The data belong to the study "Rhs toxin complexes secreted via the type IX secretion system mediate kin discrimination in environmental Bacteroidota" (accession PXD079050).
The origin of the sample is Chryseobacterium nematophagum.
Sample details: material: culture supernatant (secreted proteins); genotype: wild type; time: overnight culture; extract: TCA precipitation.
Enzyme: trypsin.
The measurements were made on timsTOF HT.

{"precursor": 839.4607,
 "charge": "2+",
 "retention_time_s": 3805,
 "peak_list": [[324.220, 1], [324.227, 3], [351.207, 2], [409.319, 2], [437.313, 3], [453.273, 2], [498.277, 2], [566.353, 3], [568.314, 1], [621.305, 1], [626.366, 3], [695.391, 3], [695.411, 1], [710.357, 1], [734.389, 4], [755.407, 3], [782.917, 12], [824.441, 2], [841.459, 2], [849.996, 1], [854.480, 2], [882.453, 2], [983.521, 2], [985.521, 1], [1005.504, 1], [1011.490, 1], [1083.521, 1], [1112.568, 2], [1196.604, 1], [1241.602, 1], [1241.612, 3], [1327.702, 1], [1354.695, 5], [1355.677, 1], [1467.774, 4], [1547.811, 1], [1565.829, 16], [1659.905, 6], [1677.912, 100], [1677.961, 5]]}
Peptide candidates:
#1 IPIIQ[Deamidated]EEVEKFFGK (0.99)
Modifications: deamidation on Q5; Calculated mass: 1676.9025 Da; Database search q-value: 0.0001; Observed mass: 1676.907 Da
Labelled peaks: 351.207 [y3] | 498.277 [y4] | 626.366 [y5] | 755.407 [y6] | 854.480 [y7] | 983.521 [y8] | 1112.568 [y9] | 1241.602 [y10] | 621.305 [y10 2+] | 1354.695 [y11] | 1467.774 [y12] | 734.389 [y12 2+] | 782.917 [y13 2+] | 324.227 [b3] | 437.313 [b4] | 566.353 [b5] | 695.391 [b6] | 824.441 [b7] | 1327.702 [b11] | 1547.811 [y13-NH3] | 409.319 [a4] | 1677.912 [p] | 453.273 [internal PIIQ[Deamidated]]